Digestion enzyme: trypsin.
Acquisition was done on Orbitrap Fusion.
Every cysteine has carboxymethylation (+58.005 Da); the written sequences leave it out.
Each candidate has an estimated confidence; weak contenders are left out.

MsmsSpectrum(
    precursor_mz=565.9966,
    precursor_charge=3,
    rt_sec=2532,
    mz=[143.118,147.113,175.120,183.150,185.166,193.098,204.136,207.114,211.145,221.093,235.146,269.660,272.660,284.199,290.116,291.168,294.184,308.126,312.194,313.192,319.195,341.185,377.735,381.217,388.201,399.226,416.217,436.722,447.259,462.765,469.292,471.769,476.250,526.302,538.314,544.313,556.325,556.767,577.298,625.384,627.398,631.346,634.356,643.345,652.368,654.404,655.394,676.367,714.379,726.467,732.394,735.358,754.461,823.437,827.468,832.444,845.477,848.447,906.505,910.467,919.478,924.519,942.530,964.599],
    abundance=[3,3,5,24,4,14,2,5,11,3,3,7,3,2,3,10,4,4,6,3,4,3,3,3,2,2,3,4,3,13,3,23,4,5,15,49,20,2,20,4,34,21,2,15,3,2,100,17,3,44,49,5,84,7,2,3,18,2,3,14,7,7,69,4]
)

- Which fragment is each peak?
  147.113: y1; 204.136: y2; 291.168: y3; 447.259: y5; 544.313: y6; 272.660: y6(2+); 631.346: y7; 732.394: y8; 845.477: y9; 942.530: y10; 471.769: y10(2+); 469.292: b4; 556.325: b5; 655.394: b6; 754.461: b7; 377.735: b7(2+); 964.599: b9; 526.302: y6-H2O; 714.379: y8-H2O; 827.468: y9-H2O; 924.519: y10-H2O; 462.765: y10-H2O(2+); 538.314: b5-H2O; 269.660: b5-H2O(2+); 319.195: b6-H2O(2+); 627.398: a6; 726.467: a7; 183.150: internal PL-CO; 211.145: internal PL; 294.184: internal PLT-H2O; 312.194: internal PLT; 341.185: internal SPGV; 399.226: internal PLTS

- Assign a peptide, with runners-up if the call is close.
  RLQASVVPLTSPGVSGK (prob. 99%)
Probable co-eluting peptide: GYSFVTTAER (2+), giving 175.120: y1; 221.093: b2; 308.126: b3; 476.250: y4; 577.298: y5; 676.367: y6; 823.437: y7; 910.467: y8